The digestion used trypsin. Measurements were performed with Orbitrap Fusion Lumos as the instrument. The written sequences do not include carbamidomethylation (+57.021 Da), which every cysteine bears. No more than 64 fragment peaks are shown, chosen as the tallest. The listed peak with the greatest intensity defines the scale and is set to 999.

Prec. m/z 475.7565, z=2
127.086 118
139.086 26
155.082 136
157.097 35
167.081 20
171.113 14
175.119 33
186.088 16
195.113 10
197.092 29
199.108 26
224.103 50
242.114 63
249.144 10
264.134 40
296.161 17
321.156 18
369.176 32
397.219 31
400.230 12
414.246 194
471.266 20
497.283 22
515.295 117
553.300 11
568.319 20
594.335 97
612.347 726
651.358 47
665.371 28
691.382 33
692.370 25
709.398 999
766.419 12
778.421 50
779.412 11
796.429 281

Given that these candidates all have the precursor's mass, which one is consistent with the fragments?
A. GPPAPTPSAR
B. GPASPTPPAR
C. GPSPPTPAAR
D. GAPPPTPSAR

Answer: C

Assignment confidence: 0.99
Marked peaks:
- y1, 175.119
- y4, 414.246
- y5, 515.295
- y6, 612.347
- y7, 709.398
- y8, 796.429
- b2, 155.082
- b3, 242.114
- y4-NH3, 397.219
- y5-H2O, 497.283
- y5-H2O++, 249.144
- y6-H2O, 594.335
- y7-H2O, 691.382
- y7-NH3, 692.370
- y8-H2O, 778.421
- y8-NH3, 779.412
- b3-H2O, 224.103
- b4-H2O, 321.156
- a2, 127.086
- internal-PT-CO, 171.113
- internal-PP, 195.113
- internal-PT, 199.108
- internal-PPT, 296.161